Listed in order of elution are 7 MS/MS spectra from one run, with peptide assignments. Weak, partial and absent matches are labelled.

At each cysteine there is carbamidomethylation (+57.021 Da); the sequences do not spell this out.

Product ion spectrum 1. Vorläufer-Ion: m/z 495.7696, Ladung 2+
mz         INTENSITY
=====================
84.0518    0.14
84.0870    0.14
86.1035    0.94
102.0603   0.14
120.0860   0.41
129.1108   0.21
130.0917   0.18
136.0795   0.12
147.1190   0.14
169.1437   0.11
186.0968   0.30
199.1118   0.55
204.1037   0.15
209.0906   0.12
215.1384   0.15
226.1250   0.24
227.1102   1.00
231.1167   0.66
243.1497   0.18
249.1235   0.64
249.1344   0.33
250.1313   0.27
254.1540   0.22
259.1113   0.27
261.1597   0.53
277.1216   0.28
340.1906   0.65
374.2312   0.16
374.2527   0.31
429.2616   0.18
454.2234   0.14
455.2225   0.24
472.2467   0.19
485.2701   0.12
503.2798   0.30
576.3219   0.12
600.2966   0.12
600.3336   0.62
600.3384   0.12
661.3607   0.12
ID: none found
Neutral mass: 989.525 Da

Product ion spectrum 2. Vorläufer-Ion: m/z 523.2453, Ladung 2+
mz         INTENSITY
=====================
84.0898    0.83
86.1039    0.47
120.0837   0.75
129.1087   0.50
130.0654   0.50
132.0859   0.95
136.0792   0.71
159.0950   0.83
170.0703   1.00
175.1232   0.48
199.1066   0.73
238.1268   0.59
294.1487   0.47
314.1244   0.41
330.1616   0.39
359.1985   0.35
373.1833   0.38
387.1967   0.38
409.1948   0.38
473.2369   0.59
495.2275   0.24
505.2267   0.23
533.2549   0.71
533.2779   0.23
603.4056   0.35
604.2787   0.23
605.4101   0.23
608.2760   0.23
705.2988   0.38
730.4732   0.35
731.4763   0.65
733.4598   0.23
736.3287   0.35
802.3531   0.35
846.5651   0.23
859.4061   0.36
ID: WGPTMYYK (prob. 95%)
Modified residues: none
Theoretical neutral mass: 1044.4739 Da
Neutral mass: 1044.476 Da
Residues the ladder does not order: P3-T4, Y7-K8
Labelled peaks:
159.10	a1
473.24	y3
604.28	y4
736.33	b6
802.35	y6
859.41	y7

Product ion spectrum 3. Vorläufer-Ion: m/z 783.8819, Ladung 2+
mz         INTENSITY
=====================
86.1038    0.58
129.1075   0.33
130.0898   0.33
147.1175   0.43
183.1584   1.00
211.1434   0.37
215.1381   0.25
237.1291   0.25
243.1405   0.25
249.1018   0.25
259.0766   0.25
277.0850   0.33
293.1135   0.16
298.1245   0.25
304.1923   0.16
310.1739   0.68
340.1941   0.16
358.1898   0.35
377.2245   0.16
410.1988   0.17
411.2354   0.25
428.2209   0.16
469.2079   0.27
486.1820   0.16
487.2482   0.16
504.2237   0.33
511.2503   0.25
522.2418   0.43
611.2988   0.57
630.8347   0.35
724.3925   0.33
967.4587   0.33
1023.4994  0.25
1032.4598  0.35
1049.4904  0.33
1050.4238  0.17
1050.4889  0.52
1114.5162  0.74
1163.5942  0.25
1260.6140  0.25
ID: unassigned
Neutral mass: 1565.749 Da

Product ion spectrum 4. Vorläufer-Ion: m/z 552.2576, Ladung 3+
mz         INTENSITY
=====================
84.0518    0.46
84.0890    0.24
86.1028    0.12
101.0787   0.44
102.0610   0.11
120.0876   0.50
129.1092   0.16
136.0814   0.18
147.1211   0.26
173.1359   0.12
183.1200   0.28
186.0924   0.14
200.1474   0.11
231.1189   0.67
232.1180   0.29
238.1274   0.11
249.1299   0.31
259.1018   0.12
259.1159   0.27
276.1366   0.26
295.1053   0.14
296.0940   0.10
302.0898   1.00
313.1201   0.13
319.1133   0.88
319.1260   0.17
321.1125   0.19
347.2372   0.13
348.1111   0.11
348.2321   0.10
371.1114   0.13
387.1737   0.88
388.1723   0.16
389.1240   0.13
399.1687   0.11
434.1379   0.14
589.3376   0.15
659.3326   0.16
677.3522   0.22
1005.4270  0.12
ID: none found
Neutral mass: 1653.751 Da

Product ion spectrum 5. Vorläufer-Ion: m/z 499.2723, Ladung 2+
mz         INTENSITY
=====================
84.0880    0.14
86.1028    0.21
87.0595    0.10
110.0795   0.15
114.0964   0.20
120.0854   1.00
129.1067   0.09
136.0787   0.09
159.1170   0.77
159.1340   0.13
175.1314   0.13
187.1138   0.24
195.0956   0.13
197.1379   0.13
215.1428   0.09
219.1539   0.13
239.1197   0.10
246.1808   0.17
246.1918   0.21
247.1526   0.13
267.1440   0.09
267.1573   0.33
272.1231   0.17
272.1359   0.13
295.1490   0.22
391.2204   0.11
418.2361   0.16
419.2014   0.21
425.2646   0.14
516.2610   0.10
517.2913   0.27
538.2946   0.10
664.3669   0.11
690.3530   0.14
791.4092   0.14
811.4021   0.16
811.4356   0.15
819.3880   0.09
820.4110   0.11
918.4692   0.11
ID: SVFFVGDVK (prob. 95%)
Modified residues: none
Theoretical neutral mass: 996.5280 Da
Neutral mass: 996.530 Da
Residues the ladder does not order: S1-V2, G6-D7, V8-K9
Labelled peaks:
159.12	a2
187.11	b2
246.18	y2
272.12	int VGD
418.24	y4
517.29	y5
664.37	y6
811.44	y7

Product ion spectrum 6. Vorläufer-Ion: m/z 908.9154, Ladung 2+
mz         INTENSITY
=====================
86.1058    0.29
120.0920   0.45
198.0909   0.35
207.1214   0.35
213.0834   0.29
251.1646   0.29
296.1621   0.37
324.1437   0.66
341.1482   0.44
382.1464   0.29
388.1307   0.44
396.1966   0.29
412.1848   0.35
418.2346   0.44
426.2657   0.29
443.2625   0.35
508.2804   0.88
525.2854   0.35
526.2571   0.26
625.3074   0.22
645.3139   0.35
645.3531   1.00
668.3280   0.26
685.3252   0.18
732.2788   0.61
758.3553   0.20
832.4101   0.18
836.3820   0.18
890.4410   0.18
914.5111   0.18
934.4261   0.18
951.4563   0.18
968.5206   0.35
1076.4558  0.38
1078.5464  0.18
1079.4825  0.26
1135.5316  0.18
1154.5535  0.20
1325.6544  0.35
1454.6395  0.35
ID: QSFEEEVHWHIYGR (prob. 90%)
Modified residues: none
Theoretical neutral mass: 1815.8329 Da
Neutral mass: 1815.816 Da
Residues the ladder does not order: Q1-F3, E5-V7, H8-W9, I11-R14
Labelled peaks:
198.09	b2-H2O
508.28	y4
645.35	y5
732.28	b6-H2O
836.38	y13-NH3^2
951.46	y7-NH3
968.52	y7
1325.65	y10
1454.64	y11

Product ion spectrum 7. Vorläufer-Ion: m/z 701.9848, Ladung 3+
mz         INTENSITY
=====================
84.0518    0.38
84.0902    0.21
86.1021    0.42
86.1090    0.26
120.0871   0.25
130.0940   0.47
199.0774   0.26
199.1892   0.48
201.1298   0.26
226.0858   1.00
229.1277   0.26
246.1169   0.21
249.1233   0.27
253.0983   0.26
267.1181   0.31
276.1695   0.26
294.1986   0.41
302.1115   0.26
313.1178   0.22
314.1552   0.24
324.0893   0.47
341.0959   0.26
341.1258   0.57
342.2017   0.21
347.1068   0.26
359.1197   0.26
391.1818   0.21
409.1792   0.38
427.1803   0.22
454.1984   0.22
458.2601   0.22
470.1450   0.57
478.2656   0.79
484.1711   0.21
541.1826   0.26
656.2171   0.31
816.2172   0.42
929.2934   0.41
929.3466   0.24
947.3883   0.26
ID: ENDLLILCADHGCDPSFK (prob. 60%)
Neutral mass: 2102.933 Da
Labelled peaks:
226.09	b2-H2O
276.17	y2-H2O
341.10	b3-H2O
342.20	int DLL
347.11	int CAD
359.12	b3
454.20	b4-H2O
470.15	int DHGC
478.27	y4
947.39	y8

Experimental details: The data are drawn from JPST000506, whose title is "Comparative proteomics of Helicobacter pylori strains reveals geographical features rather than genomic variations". Sample details: organism: Helicobacter pylori. The digesting enzyme was trypsin.